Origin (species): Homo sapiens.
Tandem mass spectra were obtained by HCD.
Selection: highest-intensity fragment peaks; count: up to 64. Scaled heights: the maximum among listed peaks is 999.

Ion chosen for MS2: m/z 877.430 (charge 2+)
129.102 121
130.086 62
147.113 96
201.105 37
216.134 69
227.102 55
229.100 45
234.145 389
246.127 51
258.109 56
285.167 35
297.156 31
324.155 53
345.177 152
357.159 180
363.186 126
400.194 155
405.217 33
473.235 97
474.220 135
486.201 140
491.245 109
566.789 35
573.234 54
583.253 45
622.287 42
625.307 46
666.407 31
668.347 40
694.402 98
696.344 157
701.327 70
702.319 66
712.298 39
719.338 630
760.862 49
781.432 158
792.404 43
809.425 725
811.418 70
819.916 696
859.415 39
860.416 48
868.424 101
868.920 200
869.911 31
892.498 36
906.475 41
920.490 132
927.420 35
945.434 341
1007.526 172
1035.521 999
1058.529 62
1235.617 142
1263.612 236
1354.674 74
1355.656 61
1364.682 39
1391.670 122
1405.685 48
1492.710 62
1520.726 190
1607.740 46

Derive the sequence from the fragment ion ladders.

For precursor m/z 877.430 and charge 2+: neutral mass 1752.845 Da.

y series, reading in from the C-terminus, initial value water plus a proton (19.018):
y1 147.113: +128.095 = K
y2 234.145: +87.032 = S
y3 363.186: +129.041 = E
y4 491.245: +128.059 = Q
y5 622.287: +131.042 = M
y6 719.338: +97.051 = P
y8 945.434: +226.096 = maybe E + P; order not shown
y 1354.674: +409.240 = a gap that this step does not resolve
From the end of the y ladder to the whole peptide (MH+): 399.18 = a gap that this step does not resolve

From the N-terminus, the b series, with one proton (1.007) as its origin:
b 400.194: +399.187 = a gap that this step does not resolve
b 625.307: +225.113 = maybe P + Q; order not shown
b 696.344: +71.037 = A
b 809.425: +113.081 = L/I
b 906.475: +97.050 = P
b 1035.521: +129.046 = E
b 1263.612: +228.091 = maybe M + P, or N + N; order not shown
b 1391.670: +128.058 = Q
b 1520.726: +129.056 = E
b 1607.740: +87.014 = S
Step from the last b ion to MH+ less water: 128.10 = K

What the steps support is <gap 399.187><gap 225.113>ALPEPMQESK; they leave the rest open. L = Leu or Ile.

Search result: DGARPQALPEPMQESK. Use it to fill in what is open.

Gap 399.187 -> DGAR (399.187)
Gap 225.113 -> PQ (225.111)
Its calculated mass is 1752.846 Da, and the precursor gives 1752.845.

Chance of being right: 99%
What each peak is:
m/z 147.113: y1 +K
m/z 234.145: y2 +S
m/z 363.186: y3 +E
m/z 491.245: y4 +Q
m/z 622.287: y5 +M
m/z 719.338: y6 +P
m/z 945.434: y8 +PE
m/z 1354.674: y12
m/z 819.916: y15²⁺ +GAR
m/z 400.194: b4
m/z 625.307: b6 +PQ
m/z 696.344: b7 +A
m/z 809.425: b8 +L
m/z 405.217: b8²⁺
m/z 906.475: b9 +P
m/z 1035.521: b10 +E
m/z 566.789: b11²⁺ +P
m/z 1263.612: b12 +M
m/z 1391.670: b13 +Q
m/z 1520.726: b14 +E
m/z 760.862: b14²⁺
m/z 1607.740: b15 +S
m/z 129.102: y1-H2O
m/z 130.086: y1-NH3
m/z 216.134: y2-H2O
m/z 345.177: y3-H2O
m/z 473.235: y4-H2O
m/z 474.220: y4-NH3
m/z 701.327: y6-H2O
m/z 702.319: y6-NH3
m/z 927.420: y8-H2O
m/z 792.404: b8-NH3
m/z 668.347: a7
m/z 781.432: a8
m/z 1007.526: a10
m/z 1235.617: a12
m/z 1492.710: a14
m/z 868.424: precursor-H2O²⁺
m/z 868.920: precursor-NH3²⁺
m/z 201.105: internal-PM-CO
m/z 227.102: internal-PE
m/z 229.100: internal-PM
m/z 258.109: internal-QE
m/z 285.167: internal-GAR
m/z 297.156: internal-PQA
m/z 324.155: internal-PEP
m/z 357.159: internal-PMQ
m/z 486.201: internal-EPMQ
m/z 573.234: internal-PMQES
m/z 583.253: internal-PEPMQ
m/z 712.298: internal-PEPMQE